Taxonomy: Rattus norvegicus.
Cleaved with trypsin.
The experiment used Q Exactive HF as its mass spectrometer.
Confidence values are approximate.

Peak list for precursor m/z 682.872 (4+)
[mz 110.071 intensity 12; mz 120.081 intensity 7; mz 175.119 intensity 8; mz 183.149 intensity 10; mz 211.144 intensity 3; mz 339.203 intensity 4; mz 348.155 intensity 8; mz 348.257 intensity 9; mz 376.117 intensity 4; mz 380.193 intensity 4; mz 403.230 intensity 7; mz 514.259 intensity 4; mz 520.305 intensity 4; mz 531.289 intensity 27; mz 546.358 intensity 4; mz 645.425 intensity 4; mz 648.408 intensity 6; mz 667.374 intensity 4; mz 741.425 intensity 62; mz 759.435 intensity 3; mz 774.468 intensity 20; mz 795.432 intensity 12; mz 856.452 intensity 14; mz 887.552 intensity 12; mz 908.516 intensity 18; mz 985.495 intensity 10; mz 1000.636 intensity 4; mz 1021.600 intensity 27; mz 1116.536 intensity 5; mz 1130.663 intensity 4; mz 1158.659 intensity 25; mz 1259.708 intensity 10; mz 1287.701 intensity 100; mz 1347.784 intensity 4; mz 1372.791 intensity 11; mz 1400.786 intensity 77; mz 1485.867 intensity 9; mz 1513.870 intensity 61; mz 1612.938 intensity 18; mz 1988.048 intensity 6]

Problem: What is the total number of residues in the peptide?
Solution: Residue count: 20.

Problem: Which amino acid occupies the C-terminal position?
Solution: Arginine, symbol R.

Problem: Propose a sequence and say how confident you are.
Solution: [+304.2071]-NTFQLLHEILVMEDPIQVER (prob. 99%)

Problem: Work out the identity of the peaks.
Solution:
  110.071 imm H
  120.081 imm F
  175.119 y1
  183.149 internal-PI-CO
  211.144 internal-PI
  339.203 internal-PIQ
  376.117 internal-MED
  380.193 internal-LHE
  403.230 y3
  514.259 y4-NH3
  520.305 b2
  531.289 y4
  667.374 b3
  741.425 y6
  795.432 b4
  856.452 y7
  908.516 b5
  985.495 y8
  1021.600 b6
  1116.536 y9
  1130.663 a7
  1158.659 b7
  1259.708 a8
  1287.701 b8
  1372.791 a9
  1400.786 b9
  1485.867 a10
  1513.870 b10
  1612.938 b11
  1988.048 b14

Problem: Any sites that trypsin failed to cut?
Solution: No site was missed.

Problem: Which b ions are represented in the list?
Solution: b2, b3, b4, b5, b6, b7, b8, b9, b10, b11 and b14.